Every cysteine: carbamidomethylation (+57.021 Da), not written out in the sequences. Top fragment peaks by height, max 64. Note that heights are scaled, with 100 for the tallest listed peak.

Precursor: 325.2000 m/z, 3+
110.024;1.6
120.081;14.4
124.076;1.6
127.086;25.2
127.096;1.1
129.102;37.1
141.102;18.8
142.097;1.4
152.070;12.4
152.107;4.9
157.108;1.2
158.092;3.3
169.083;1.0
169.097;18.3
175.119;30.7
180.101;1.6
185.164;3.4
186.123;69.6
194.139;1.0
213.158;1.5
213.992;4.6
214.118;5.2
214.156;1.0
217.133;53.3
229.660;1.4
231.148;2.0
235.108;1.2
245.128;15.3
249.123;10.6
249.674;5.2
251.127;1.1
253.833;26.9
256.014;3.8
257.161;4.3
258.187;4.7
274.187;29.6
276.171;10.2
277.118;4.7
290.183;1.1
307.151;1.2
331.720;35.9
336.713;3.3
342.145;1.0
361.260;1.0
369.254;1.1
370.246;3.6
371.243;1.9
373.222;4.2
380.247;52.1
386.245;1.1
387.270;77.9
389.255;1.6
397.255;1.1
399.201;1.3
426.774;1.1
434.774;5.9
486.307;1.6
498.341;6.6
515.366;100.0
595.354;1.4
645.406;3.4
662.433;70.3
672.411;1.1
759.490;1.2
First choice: N[Deamidated]VPFKIVR (prob. 75%); NVPFKIVR via the M+1 peak (prob. 25%)
Source protein: Stress-70 protein, mitochondrial (HSPA9, P38646)
Location: 139-146
Measured neutral mass: 972.578 Da
Annotation (top candidate):
120.081: Imm-F
157.108: y1-H2O
158.092: y1-NH3
175.119: y1
185.164: int(IV-CO)
194.139: y3²⁺
213.158: int(IV)
217.133: int(PF-CO)
245.128: int(PF)
249.674: y4-NH3²⁺
253.833: y6³⁺
257.161: y2-NH3
258.187: y4²⁺
274.187: y2
276.171: int(FK)
331.720: y5²⁺
370.246: y3-NH3
373.222: int(PFK)
380.247: y6²⁺
387.270: y3
389.255: int(FKI)
486.307: int(PFKI)
498.341: y4-NH3
515.366: y4
645.406: y5-NH3
662.433: y5
759.490: y6

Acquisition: Species: Homo sapiens. For digestion, trypsin was used. Peptides were fragmented with HCD.